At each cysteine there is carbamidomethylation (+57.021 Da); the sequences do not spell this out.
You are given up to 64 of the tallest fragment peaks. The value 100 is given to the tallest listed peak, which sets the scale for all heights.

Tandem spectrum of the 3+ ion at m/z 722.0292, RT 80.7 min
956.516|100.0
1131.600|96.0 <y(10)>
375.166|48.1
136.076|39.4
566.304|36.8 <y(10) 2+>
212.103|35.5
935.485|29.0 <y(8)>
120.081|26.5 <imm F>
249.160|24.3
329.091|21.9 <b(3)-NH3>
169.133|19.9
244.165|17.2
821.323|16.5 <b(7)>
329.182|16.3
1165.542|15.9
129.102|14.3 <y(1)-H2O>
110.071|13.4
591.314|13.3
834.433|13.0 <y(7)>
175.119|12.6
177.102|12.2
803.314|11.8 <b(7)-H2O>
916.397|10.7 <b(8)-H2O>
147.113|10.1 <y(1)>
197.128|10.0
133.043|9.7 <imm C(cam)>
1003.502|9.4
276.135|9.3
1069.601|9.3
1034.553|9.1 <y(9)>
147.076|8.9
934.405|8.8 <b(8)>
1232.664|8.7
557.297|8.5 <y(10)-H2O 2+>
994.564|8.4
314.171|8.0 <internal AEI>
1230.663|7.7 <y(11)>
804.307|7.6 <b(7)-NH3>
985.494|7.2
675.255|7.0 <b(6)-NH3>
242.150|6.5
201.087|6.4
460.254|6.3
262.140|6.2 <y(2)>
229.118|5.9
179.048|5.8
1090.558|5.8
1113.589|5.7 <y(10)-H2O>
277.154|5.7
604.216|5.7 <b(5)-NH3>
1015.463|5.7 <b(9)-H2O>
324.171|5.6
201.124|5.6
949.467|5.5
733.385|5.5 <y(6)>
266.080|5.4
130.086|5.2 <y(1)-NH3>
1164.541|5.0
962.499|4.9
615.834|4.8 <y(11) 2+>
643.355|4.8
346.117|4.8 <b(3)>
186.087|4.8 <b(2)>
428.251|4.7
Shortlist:
  QGCFQAEIVPVTTTVRDDK - firm, 99%
Mods: only the fixed ones; Elemental formula: C92H150N26O32S; Precursor error: +1.3 ppm; Explained intensity: 43%; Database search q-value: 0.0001; Protein's organism: Bos taurus; Order taken from the database: Q1-G2, F4-E7, T14-D17

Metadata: Sample from Bos taurus. The sample: material: rod outer segment membranes. Enzymatic digestion was performed using trypsin. Spectra were recorded on Orbitrap Exploris 480 using HCD fragmentation.